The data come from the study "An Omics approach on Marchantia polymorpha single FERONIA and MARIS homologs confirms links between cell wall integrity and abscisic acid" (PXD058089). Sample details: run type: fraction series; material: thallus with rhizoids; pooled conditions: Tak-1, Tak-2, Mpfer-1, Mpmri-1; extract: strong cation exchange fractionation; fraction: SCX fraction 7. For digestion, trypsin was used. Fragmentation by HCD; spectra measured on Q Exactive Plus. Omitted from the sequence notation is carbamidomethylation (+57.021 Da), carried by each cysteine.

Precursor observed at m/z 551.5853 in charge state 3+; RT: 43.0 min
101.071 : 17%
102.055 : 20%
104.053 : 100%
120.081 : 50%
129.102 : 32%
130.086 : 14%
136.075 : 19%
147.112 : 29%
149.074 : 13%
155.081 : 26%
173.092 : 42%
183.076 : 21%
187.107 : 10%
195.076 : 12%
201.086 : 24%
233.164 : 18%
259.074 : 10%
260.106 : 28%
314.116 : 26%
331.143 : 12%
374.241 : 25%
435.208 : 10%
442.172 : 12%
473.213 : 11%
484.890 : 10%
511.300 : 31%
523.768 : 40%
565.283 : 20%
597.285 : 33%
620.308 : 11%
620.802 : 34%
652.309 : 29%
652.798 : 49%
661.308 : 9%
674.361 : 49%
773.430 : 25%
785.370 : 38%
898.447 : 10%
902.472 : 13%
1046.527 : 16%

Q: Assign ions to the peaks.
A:
* 101.071 = Q immonium
* 102.055 = a1
* 104.053 = M immonium
* 129.102 = y1-H2O
* 130.086 = y1-NH3
* 136.075 = Y immonium
* 147.112 = y1
* 173.092 = a2
* 183.076 = b2-H2O
* 201.086 = b2
* 260.106 = int MQ
* 314.116 = b3-H2O
* 331.143 = int AMQ
* 374.241 = y3
* 442.172 = b4-H2O
* 484.890 = y12^3
* 511.300 = y4
* 523.768 = y9^2
* 565.283 = y10-CH4SO^2
* 597.285 = y10^2
* 652.309 = y11-H2O^2
* 652.798 = y11-NH3^2
* 661.308 = y11^2
* 674.361 = y5
* 773.430 = y6
* 902.472 = y7
* 1046.527 = y9

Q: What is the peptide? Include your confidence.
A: EAMQM[+15.9949]GSEVYHNLK
Confidence: very high, 99%